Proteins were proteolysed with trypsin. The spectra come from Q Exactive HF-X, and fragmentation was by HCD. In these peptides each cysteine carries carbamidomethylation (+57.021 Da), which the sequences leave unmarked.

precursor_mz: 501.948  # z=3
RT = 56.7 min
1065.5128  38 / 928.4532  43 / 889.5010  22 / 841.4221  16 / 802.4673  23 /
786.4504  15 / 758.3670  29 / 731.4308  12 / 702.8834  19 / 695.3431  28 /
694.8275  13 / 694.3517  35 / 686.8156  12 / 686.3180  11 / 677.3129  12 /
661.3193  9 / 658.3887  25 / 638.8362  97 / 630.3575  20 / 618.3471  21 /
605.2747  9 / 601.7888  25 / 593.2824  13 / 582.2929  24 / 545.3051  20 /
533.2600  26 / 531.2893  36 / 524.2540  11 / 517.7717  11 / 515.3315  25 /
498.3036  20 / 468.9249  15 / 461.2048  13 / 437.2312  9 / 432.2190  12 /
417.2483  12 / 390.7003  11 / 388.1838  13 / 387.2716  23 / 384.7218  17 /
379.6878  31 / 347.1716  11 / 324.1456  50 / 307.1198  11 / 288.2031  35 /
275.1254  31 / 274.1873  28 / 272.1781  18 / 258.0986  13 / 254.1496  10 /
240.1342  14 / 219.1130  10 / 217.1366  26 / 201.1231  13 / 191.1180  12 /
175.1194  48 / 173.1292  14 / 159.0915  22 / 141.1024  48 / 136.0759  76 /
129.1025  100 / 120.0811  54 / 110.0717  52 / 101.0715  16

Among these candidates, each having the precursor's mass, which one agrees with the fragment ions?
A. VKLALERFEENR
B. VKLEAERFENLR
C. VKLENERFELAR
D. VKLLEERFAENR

Choose B, VKLEAERFENLR.

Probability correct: 98%
What each peak is:
  638.84 y(10)²⁺
  120.08 imm F
  175.12 y(1)
  531.29 y(4)
  288.20 y(2)
  582.29 y(9)²⁺
  702.88 y(11)²⁺
  468.92 y(11)³⁺
  517.77 y(8)²⁺
Further peaks fit a co-eluting peptide: IWHHSFYNELR/3 at m/z 501.25, with y(3) 417.25, b(3) 437.23, b(5) 661.32, y(5) 694.35, y(6) 841.42, y(7) 928.45, y(8) 1065.51